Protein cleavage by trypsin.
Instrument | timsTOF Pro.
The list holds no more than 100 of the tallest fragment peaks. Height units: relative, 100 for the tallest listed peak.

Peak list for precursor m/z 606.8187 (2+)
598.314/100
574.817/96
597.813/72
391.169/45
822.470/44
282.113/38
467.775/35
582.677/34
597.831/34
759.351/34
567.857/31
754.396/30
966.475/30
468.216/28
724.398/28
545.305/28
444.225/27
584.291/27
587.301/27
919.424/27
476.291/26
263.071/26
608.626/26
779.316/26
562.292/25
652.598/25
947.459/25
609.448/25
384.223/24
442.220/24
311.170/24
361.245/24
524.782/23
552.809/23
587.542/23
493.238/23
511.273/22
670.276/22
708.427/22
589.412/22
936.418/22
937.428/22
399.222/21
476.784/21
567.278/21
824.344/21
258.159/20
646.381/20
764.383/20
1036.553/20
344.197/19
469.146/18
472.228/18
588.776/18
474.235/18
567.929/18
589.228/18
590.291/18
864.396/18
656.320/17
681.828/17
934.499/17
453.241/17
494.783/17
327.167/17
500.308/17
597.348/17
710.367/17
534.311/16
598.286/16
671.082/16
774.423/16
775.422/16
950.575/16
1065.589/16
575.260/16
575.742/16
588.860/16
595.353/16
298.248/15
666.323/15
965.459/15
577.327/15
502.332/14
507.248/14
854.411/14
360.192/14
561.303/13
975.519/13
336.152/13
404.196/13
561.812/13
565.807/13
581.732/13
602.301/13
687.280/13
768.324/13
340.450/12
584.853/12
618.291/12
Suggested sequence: M[Oxidation]DKNISFTLK - 99%
Monoisotopic mass: 1211.6220 Da
Bonds covered: 6 of 9
Order not shown by the fragments: S6-F7, T8-K10
Fragment annotation: 263.071 -> b(2), 327.167 -> b(3)-CH4SO, 361.245 -> y(3), 391.169 -> b(3), 468.216 -> b(8)-H2O 2+, 524.782 -> y(9)-NH3 2+, 574.817 -> parent-CH4SO 2+, 577.327 -> y(5)-H2O, 595.353 -> y(5), 597.813 -> parent-H2O 2+, 598.314 -> parent-NH3 2+, 618.291 -> b(5), 708.427 -> y(6), 822.470 -> y(7), 936.418 -> b(8)-NH3, 937.428 -> b(8)-NH3 iso1, 950.575 -> y(8), 1065.589 -> y(9)